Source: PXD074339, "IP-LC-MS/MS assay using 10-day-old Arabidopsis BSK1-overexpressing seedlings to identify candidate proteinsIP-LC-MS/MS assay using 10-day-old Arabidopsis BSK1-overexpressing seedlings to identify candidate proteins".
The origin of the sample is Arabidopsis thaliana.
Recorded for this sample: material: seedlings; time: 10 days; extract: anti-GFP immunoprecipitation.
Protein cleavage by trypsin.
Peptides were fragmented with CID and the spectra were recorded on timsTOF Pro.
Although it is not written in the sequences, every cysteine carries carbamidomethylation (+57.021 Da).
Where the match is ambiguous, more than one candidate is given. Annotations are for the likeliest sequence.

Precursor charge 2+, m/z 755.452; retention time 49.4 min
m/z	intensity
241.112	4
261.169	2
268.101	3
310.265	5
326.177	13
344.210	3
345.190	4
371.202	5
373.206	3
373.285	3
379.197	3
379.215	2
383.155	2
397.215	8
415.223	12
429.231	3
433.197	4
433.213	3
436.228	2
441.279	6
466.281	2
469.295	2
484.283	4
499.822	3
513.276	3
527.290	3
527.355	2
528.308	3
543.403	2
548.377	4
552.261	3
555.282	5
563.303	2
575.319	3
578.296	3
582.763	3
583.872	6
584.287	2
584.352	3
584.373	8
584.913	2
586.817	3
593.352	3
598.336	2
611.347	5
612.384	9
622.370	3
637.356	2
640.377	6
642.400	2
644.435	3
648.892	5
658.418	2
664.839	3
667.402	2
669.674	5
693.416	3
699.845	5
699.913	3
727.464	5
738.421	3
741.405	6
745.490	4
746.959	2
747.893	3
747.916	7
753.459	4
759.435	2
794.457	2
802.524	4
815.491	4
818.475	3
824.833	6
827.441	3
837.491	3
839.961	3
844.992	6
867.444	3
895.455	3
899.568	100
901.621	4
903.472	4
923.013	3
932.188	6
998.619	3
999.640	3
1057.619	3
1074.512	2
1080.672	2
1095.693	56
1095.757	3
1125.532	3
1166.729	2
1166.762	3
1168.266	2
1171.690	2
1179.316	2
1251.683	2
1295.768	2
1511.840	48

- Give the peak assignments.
  * 373.285 = y3
* 644.435 = y6
* 745.490 = y7
* 802.524 = y8
* 899.568 = y9
* 499.822 = y10^2+
* 1095.693 = y11
* 1166.729 = y12
* 583.872 = y12^2+
* 1295.768 = y13
* 415.223 = b4
* 611.347 = b6
* 441.279 = y9-H2O^2+
* 326.177 = b3-H2O
* 397.215 = b4-H2O
* 527.290 = int(PGTTLG)
* 584.373 = y12^2+ iso1

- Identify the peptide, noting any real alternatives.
  LTEAPVPGTTLGILK [0.99]

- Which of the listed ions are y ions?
  y3, y6, y7, y8, y9, y10, y11, y12 and y13.